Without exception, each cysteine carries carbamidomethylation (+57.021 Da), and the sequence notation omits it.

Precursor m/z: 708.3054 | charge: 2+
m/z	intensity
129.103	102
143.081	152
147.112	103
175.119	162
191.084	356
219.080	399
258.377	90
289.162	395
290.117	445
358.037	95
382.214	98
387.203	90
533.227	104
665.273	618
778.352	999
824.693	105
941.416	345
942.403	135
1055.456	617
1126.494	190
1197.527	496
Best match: SMAANYLTCDNR
How sure: 0.99
Mods: only the fixed ones
Monoisotopic mass: 1414.5969 Da
Mass error: -0.5 ppm
Share of listed intensity explained: 85%
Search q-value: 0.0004
Source protein: Nuclear RNA export factor 1 (LOC113495664, A0A7E5VQ76)
Protein positions: 393-404
Organism: Trichoplusia ni
Measured neutral mass: 1414.596 Da
Termini: one end was not made by the enzyme
Peak labels:
129.103	102	unknown
143.081	152	internal-AA
147.112	103	unknown
175.119	162	y1+
191.084	356	a2+
219.080	399	b2+
258.377	90	unknown
289.162	395	y2+
290.117	445	b3+
358.037	95	unknown
382.214	98	unknown
387.203	90	unknown
533.227	104	unknown
665.273	618	y5+
778.352	999	y6+
824.693	105	unknown
941.416	345	y7+
942.403	135	unknown
1055.456	617	y8+
1126.494	190	y9+
1197.527	496	y10+

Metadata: The study covers Spodoptera frugiperda and Trichoplusia ni. Sample conditions: strain: High Five; material: cells; extract: tryptic peptides, high pH reversed-phase prefractionated; method: MaxQuant Andromeda peak list, HCD FTMS. The protein sample was treated with trypsin for digestion. Fragment m/z values are singly charged equivalents where a charge could be assigned, and as recorded otherwise.